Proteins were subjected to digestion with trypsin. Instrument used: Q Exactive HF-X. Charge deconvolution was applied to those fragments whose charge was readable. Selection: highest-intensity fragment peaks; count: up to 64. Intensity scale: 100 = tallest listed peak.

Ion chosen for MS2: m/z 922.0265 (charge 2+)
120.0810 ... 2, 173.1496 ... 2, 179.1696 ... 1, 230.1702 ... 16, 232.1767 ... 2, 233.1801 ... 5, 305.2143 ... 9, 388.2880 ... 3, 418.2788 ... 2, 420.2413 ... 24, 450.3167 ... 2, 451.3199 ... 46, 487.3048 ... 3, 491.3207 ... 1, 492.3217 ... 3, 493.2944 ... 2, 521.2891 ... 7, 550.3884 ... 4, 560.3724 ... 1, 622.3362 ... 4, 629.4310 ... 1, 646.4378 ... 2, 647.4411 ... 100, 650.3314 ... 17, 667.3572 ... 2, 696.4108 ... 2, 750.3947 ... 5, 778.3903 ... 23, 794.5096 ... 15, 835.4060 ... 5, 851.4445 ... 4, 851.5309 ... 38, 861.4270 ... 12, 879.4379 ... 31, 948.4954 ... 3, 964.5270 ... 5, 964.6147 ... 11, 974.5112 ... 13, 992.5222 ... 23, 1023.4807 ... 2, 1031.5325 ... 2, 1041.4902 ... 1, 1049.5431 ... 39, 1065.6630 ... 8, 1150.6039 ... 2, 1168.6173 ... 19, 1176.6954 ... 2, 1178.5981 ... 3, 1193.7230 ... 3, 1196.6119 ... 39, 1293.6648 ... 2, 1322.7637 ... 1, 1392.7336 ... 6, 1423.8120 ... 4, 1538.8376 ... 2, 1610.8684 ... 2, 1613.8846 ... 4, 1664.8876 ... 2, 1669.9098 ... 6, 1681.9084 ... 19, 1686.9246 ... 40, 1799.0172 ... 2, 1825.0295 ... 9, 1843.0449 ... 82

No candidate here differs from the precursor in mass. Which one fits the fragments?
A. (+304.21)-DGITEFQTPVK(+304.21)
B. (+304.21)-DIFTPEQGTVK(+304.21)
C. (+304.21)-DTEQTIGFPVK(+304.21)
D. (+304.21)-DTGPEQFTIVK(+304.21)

(C)

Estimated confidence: confident, 99%
Identified fragments:
ion	m/z
immonium F	120.0810
tag ion	305.2143
b1	420.2413
y1	451.3199
a2	493.2944
b2	521.2891
y2	550.3884
a3	622.3362
y3-18	629.4310
y3	647.4411
b3	650.3314
a4	750.3947
b4	778.3903
y4	794.5096
a5	851.4445
y5	851.5309
b5-18	861.4270
b5	879.4379
a6	964.5270
y6	964.6147
b6-18	974.5112
b6	992.5222
b7-18	1031.5325
b7	1049.5431
y7	1065.6630
a8	1168.6173
y8-17	1176.6954
b8-18	1178.5981
y8	1193.7230
b8	1196.6119
b9	1293.6648
y9	1322.7637
b10	1392.7336
y10	1423.8120
prec	1843.0449